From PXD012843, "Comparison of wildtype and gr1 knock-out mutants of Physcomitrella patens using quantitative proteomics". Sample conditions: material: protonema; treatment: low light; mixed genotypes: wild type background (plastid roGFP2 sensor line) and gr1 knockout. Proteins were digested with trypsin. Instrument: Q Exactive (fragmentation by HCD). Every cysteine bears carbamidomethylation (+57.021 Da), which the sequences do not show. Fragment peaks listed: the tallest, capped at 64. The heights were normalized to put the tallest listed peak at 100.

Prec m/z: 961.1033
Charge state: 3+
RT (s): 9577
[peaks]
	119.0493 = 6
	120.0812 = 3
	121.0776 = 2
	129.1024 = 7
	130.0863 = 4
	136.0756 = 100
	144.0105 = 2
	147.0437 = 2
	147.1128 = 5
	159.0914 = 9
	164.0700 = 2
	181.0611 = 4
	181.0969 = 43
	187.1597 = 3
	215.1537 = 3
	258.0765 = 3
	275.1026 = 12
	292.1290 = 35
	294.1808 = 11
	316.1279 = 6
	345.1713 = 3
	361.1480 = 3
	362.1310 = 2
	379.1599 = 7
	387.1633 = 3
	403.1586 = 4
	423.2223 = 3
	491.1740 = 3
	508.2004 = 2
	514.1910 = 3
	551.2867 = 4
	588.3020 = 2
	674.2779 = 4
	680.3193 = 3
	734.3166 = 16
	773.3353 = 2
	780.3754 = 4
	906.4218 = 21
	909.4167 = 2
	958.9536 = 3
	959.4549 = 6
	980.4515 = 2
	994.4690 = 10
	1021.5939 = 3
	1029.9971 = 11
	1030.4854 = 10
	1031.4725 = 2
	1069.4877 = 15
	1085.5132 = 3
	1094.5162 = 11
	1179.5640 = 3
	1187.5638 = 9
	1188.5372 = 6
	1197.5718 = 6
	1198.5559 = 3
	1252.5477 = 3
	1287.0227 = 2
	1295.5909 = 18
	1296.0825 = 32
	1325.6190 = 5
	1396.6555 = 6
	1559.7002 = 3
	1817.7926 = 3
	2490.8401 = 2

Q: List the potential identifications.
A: YQSEWEAAVEEYAQKYPEEGAEFK (99%)

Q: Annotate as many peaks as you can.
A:
- 120.08: imm(F)
- 129.10: y1-H2O
- 130.09: y1-NH3
- 136.08: imm(Y)
- 147.11: y1
- 159.09: imm(W)
- 275.10: b2-NH3
- 292.13: b2
- 294.18: y2
- 316.13: internal-EW
- 361.15: b3-H2O
- 362.13: b3-NH3
- 379.16: b3
- 387.16: internal-WEA
- 403.16: internal-SEW
- 423.22: y3
- 491.17: b4-NH3
- 508.20: b4
- 551.29: y5
- 680.32: y6
- 780.38: y13^2
- 906.42: y8
- 909.42: y15^2
- 958.95: y16^2
- 959.45: y16^2 iso1
- 994.47: y17^2
- 1030.00: y18^2
- 1069.49: y9
- 1085.51: y19-H2O^2
- 1094.52: y19^2
- 1179.56: y10-H2O
- 1187.56: y20^2
- 1197.57: y10
- 1295.59: y22^2
- 1296.08: y22^2 iso1
- 1325.62: y11
- 1396.66: y12
- 1817.79: y15